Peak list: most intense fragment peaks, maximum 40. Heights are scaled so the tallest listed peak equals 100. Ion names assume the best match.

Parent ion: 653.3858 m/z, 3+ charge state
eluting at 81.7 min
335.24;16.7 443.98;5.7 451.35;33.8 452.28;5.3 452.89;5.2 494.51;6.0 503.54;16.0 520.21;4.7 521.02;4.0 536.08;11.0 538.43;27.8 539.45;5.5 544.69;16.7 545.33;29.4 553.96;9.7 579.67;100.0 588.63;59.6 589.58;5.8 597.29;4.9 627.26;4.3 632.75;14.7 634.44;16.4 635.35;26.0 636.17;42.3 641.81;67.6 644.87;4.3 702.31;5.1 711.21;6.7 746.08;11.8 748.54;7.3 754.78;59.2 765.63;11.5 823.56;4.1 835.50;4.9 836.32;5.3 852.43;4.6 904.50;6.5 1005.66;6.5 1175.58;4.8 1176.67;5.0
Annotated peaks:
451.35,y1 +K[+304.2071]
538.43,y2 +S
765.63,y4 +LN
852.43,y5 +S
904.50,b6
452.89,b6^2+
1005.66,b7 +T
503.54,b7^2+
553.96,b8^2+ +T
711.21,b11^2+ +SLN
754.78,b12^2+ +S
634.44,y3-18
635.35,y3-17
748.54,y4-17
835.50,y5-17
443.98,b6-18^2+
494.51,b7-18^2+
1176.67,b9-17
588.63,b9-18^2+
452.28,y1 isotope
539.45,y2 isotope
Matches:
1) [+304.2071]-TLLNSATTSLNSK[+304.2071]: 99%
Monoisotopic mass: 1957.1341 Da
Error: +0.7 ppm
Matched intensity: 48%
Source protein: T-complex protein 1 subunit delta (Cct4, P80315)
Position in protein: 162-174
Organism: Mus musculus
Precursor neutral mass: 1957.136 Da
Specificity: one end was not made by the enzyme

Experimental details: The biological material was derived from Mus musculus. Sample conditions: material: retina; mixed conditions: nine mouse strains at 4, 12 and 18 months, both sexes, plus pooled carrier channel. The enzyme used for digestion was trypsin. Spectra were recorded on Orbitrap Eclipse using CID fragmentation. Low-resolution MS/MS; allow 0.5 m/z on fragment masses.